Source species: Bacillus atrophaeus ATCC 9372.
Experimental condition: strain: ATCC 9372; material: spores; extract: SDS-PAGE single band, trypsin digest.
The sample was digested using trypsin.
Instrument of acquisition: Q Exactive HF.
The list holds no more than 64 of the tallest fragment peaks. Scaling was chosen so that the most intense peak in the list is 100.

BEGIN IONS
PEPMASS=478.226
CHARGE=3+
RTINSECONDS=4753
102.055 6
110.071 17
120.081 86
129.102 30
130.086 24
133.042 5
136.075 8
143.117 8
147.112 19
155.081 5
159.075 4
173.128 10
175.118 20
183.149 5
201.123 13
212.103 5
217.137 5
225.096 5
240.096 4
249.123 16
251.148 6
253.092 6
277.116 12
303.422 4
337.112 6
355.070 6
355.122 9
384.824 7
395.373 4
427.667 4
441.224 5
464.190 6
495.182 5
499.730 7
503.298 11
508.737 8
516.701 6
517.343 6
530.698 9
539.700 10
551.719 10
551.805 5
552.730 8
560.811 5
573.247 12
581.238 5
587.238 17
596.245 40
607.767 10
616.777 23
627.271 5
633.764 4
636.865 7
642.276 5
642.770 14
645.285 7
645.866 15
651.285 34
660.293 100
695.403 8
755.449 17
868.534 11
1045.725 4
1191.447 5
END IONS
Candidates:
1) ISSESVNAEFALK, carrying a calcium ion in place of two protons (+37.947 Da) at an undetermined site - 40%
2) another sequence or form - 60%
Measured neutral mass: 1431.656 Da
Interpreted peaks:
m/z 102.055: E immonium
m/z 120.081: F immonium
m/z 129.102: y1-H2O
m/z 130.086: y1-NH3
m/z 147.112: y1
m/z 173.128: a2
m/z 201.123: b2
m/z 499.730: y9-H2O++
m/z 508.737: y9++
m/z 607.767: y11-H2O++
m/z 616.777: y11++
m/z 627.271: y5-H2O
m/z 645.285: y5
m/z 651.285: y12-H2O++
m/z 660.293: y12++